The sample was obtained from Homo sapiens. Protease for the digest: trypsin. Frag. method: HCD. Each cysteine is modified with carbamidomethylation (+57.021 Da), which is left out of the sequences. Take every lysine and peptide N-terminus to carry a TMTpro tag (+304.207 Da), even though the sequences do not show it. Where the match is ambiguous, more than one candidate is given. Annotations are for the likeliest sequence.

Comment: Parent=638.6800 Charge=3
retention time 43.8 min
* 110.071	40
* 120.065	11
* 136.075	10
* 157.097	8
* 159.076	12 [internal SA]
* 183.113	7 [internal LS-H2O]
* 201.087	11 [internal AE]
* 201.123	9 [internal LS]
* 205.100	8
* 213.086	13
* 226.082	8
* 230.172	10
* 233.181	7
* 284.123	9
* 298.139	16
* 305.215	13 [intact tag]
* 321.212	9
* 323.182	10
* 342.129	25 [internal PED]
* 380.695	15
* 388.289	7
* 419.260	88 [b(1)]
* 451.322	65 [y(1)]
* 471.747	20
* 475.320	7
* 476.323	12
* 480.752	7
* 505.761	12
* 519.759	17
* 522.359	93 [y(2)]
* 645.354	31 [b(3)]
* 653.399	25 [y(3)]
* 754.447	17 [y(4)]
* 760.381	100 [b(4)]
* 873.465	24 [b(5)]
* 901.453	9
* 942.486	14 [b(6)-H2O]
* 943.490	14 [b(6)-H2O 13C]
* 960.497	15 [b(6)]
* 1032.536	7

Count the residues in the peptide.
Residues: 12.

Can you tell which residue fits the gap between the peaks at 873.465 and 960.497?
The interval measures 87.032 and matches serine (S), residue mass 87.032.

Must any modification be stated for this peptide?
No modification to report.

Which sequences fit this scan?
{"NPEDLSAETMAK": 0.90}

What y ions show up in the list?
y1, y2, y3 and y4.

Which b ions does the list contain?
b1, b3, b4, b5 and b6.

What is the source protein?
Protein phosphatase methylesterase 1 (PPME1, Q9Y570), residues 122 to 133.

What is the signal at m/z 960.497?
It is b(6) at m/z 960.497: the first 6 residues (NPEDLS), charge 1+.